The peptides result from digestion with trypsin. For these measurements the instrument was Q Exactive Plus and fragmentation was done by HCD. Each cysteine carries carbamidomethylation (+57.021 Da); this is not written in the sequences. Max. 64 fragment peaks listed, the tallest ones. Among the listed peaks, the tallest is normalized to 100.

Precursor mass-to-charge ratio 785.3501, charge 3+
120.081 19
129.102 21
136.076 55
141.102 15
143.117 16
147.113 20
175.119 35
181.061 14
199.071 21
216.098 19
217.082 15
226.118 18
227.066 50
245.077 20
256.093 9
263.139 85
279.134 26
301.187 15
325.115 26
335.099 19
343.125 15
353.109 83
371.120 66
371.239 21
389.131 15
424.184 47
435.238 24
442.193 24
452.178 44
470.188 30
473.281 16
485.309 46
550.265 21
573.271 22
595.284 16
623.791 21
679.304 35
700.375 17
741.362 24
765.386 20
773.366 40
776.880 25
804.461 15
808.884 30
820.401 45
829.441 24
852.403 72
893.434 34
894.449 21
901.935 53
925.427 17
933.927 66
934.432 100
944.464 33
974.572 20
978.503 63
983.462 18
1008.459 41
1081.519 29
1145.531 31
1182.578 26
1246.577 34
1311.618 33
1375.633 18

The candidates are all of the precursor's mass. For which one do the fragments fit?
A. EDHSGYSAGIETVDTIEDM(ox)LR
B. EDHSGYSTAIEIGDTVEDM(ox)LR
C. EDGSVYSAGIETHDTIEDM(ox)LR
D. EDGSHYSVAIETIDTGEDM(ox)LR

Final answer: C, EDGSVYSAGIETHDTIEDM(ox)LR. Matched fragment ions of the b and y series: 7 for A, 5 for B, 18 for C and 7 for D.

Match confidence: 99%
Labelled peaks: 136.08: immonium Y | 175.12: y1+ | 216.10: int. SAG | 217.08: a2+ | 227.07: b2-H2O+ | 245.08: b2+ | 263.14: int. VY | 371.12: b4-H2O+ | 371.24: y3-CH4SO+ | 389.13: b4+ | 435.24: y3+ | 470.19: b5-H2O+ | 550.27: y4+ | 573.27: y9++ | 623.79: y10++ | 679.30: y5+ | 741.36: y13-CH4SO++ | 773.37: y13++ | 776.88: y14-CH4SO++ | 808.88: y14++ | 820.40: y15-CH4SO++ | 829.44: y7-CH4SO+ | 852.40: y15++ | 893.43: y7+ | 901.94: y16-CH4SO++ | 925.43: y16-NH3++ | 933.93: y16++ | 934.43: y16++ iso1 | 944.46: y8-CH4SO+ | 983.46: y17++ | 1008.46: y8+ | 1145.53: y9+ | 1182.58: y10-CH4SO+ | 1246.58: y10+ | 1311.62: y11-CH4SO+ | 1375.63: y11+